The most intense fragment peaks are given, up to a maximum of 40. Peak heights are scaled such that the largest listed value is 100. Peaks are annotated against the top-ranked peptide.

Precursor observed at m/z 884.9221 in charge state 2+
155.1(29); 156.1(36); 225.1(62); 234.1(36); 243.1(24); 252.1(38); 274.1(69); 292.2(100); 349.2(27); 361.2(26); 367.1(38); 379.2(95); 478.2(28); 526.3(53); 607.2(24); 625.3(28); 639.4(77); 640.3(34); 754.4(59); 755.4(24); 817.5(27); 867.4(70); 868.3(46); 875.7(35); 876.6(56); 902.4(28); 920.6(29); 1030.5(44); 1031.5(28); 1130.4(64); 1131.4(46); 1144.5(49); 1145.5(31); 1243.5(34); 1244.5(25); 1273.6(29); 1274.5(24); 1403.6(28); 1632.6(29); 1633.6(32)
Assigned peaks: y(1)+ at 155.1 | b(2)-H2O+ at 234.1 | b(2)+ at 252.1 | y(2)-H2O+ at 274.1 | y(2)+ at 292.2 | b(3)-H2O+ at 349.2 | y(3)-H2O+ at 361.2 | b(3)+ at 367.1 | y(3)+ at 379.2 | b(4)-H2O+ at 478.2 | y(4)+ at 526.3 | b(5)-H2O+ at 607.2 | b(5)+ at 625.3 | y(5)+ at 639.4 | y(5)+ isotope at 640.3 | y(6)+ at 754.4 | y(6)+ isotope at 755.4 | y(7)+ at 867.4 | y(7)+ isotope at 868.3 | precursor-H2O++ at 875.7 | b(7)+ at 902.4 | y(8)+ at 1030.5 | y(8)+ isotope at 1031.5 | b(9)+ at 1130.4 | b(9)+ isotope at 1131.4 | y(9)+ at 1144.5 | y(9)+ isotope at 1145.5 | b(10)+ at 1243.5 | b(10)+ isotope at 1244.5 | y(10)+ at 1273.6 | y(10)+ isotope at 1274.5 | y(13)+ at 1632.6 | y(13)+ isotope at 1633.6
Proposed peptide: K[Label:13C(6)15N(2)]DDEENYLDLFSHK[Label:13C(6)15N(2)] 0.99
Mods: a heavy SILAC label on K1 and a heavy SILAC label on K14
Molecular formula: C65[13C]12H113N15[15N]4O28
Error: +0.6 ppm
Bond coverage: 13 of 13
Source protein: KH domain-containing, RNA-binding, signal transduction-associated protein 1 (KHDRBS1, Q07666)
Residues whose order the peaks leave open: none

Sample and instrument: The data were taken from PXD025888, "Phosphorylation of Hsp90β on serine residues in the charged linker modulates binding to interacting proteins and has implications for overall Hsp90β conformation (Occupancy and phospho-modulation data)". The sample analysed here came from Homo sapiens. Source instrument: Orbitrap Fusion. Fragment masses are of low resolution, good to about 0.5 m/z.